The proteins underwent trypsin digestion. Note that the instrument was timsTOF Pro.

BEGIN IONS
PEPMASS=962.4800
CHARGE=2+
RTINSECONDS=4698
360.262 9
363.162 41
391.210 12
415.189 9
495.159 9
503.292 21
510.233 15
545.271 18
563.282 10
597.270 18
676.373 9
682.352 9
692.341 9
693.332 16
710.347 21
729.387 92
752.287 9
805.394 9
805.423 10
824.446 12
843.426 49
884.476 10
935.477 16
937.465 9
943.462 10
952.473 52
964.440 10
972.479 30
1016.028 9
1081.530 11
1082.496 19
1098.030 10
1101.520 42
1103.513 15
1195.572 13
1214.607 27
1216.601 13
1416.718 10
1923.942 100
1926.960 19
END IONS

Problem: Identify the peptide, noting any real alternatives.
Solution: TNFFSLLEENPEIQSR - 0.99

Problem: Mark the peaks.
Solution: 363.162 is b3, 503.292 is y4, 510.233 is b4, 597.270 is b5, 682.352 is a6, 692.341 is b6-H2O, 693.332 is b6-NH3, 710.347 is b6, 729.387 is y6, 805.423 is b7-H2O, 843.426 is y7, 952.473 is b8, 972.479 is y8, 1081.530 is b9, 1101.520 is y9, 1195.572 is b10, 1214.607 is y10, 1923.942 is precursor

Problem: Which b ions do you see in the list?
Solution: b3, b4, b5, b6, b8, b9 and b10.

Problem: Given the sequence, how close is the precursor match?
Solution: The computed m/z is 962.4760; the error is therefore +4.2 ppm.